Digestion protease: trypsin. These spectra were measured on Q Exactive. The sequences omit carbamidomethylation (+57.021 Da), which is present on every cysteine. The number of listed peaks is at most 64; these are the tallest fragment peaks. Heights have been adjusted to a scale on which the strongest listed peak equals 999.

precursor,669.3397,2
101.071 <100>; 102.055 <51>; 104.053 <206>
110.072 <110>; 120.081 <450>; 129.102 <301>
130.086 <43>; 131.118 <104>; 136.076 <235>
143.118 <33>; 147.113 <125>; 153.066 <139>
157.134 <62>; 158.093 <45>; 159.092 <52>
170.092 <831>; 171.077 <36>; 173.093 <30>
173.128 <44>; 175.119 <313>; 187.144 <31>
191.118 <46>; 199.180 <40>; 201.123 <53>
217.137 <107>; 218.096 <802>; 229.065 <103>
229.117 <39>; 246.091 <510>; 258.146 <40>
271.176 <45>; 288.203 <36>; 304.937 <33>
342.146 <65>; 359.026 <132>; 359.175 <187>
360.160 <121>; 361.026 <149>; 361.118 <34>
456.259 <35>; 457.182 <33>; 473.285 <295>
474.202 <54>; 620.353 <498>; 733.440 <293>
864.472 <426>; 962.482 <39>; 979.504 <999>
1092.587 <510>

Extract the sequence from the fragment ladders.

The precursor m/z of 669.3397 at charge 2+ translates to a neutral mass of 1336.665 Da.

y ions read from the C-terminal end; the starting point is water plus a proton (19.018):
y1 175.119: +156.101 = R
y2 288.203: +113.084 = L/I
y4 473.285: +185.082 = tentatively A + N, or G + Q, order unknown
y5 620.353: +147.068 = F
y6 733.440: +113.087 = L/I
y7 864.472: +131.032 = M
y8 979.504: +115.032 = D
y9 1092.587: +113.083 = L/I
Difference between MH+ and the last y ion: 245.09 = tentatively M + N, order unknown

The b ladder begins at 1.007 (a proton) and is read from the N-terminus:
b2 246.091: +245.084 = tentatively M + N, order unknown
b3 359.175: +113.084 = L/I
b4 474.202: +115.027 = D

The steps fix (245.084 Da)LDMLF(185.082 Da)LR, where a mass stands for residues that they leave open. Any L could be I.

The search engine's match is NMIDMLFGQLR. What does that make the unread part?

The gap of 245.084 is NM, calculated 245.083.
The gap of 185.082 is GQ, calculated 185.080.
Total: 1336.663 Da calculated, 1336.665 Da from the precursor.

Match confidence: confident
Interpreted peaks: 101.071: imm Q | 104.053: imm M | 120.081: imm F | 158.093: y1-NH3 | 175.119: y1 | 201.123: internal-ID-CO | 218.096: a2 | 229.065: b2-NH3 | 229.117: internal-ID | 246.091: b2 | 271.176: y2-NH3 | 288.203: y2 | 342.146: b3-NH3 | 359.175: b3 | 360.160: internal-MID | 456.259: y4-NH3 | 473.285: y4 | 474.202: b4 | 620.353: y5 | 733.440: y6 | 864.472: y7 | 962.482: y8-NH3 | 979.504: y8 | 1092.587: y9